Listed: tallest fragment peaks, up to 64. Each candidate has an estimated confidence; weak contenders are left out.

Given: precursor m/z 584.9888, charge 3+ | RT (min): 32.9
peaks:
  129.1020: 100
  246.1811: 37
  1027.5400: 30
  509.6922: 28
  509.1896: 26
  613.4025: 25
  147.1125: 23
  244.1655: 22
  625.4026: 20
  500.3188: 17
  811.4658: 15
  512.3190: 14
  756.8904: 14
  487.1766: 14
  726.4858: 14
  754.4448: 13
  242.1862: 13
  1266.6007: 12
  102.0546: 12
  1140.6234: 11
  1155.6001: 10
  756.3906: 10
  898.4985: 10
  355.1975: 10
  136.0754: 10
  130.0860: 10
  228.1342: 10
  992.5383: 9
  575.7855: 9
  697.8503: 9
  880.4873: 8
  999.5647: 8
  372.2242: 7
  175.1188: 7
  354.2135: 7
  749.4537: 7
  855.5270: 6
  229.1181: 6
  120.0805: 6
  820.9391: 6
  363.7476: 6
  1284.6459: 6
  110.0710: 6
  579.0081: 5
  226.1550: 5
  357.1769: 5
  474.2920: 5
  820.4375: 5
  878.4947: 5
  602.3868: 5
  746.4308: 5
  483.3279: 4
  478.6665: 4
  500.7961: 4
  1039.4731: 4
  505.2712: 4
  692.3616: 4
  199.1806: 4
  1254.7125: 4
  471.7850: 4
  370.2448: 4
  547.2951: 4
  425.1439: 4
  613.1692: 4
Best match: LKGAVEYNEFKLDVK - 99%
Error: -0.7 ppm | Matched intensity: 44% | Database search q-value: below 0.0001
Ion assignments:
102.0546: imm. E
120.0805: imm. F
129.1020: y1-18
130.0860: y1-17
136.0754: imm. Y
147.1125: y1
226.1550: b5-18(2+)
228.1342: int(GAV)
242.1862: b2
246.1811: y2
357.1769: int(GAVE)
370.2448: b4
474.2920: y4
547.2951: y14(3+)
602.3868: y5
692.3616: y11(2+)
749.4537: y6
756.3906: y13(2+)
756.8904: y13(2+) isotope
820.4375: y14(2+)
820.9391: y14(2+) isotope
878.4947: y7
992.5383: y8
1155.6001: y9
1284.6459: y10
Apparently also in the isolation window: IRELLEGSELIKQPK, 3+, precursor 585.01. Ions: y2 244.1655, y3 372.2242, y4 500.3188, b4 512.3190, y5 613.4025, b5 625.4026, y6 726.4858, b6 754.4448, b7 811.4658, y7 855.5270, b8 898.4985, b9 1027.5400, b10 1140.6234

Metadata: The sample material stems from Prevotella intermedia ATCC 25611 = DSM 20706. Sample details: strain: ATCC 25611; medium: brain-heart infusion and tryptic soy broth with hemin, vitamin K and cysteine; time: 24 h growth. The protease used was trypsin. The measurements were made on Orbitrap Fusion Lumos.